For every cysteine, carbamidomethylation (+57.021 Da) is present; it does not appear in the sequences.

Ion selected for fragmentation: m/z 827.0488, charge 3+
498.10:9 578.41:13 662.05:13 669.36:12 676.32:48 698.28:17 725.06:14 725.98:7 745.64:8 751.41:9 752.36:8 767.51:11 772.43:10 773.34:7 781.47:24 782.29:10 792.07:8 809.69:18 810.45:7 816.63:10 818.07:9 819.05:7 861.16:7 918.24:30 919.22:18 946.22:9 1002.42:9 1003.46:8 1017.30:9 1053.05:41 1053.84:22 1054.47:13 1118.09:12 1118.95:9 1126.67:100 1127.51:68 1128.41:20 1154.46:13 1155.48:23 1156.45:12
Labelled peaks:
- 662.05: b6+
- 698.28: y6+
- 725.06: b13++
- 751.41: y20+++
- 772.43: b14-H2O++
- 781.47: b14++
- 809.69: b15++
- 861.16: y7+
- 918.24: y8+
- 919.22: y8+ isotope
- 1002.42: y18++
- 1053.05: y19++
- 1126.67: y20++
Call: NLFTDAVNTDDKNIGYEGSYDK 0.90
Chemical formula: C107H159N27O41 | Monoisotopic mass: 2478.1187 Da | Bonds covered: 8 of 21

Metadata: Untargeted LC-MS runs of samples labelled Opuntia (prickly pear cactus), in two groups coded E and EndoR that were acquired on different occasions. Proteolytic enzyme: trypsin. For these spectra the fragmentation method was CID. Fragment m/z values are accurate only to about 0.5.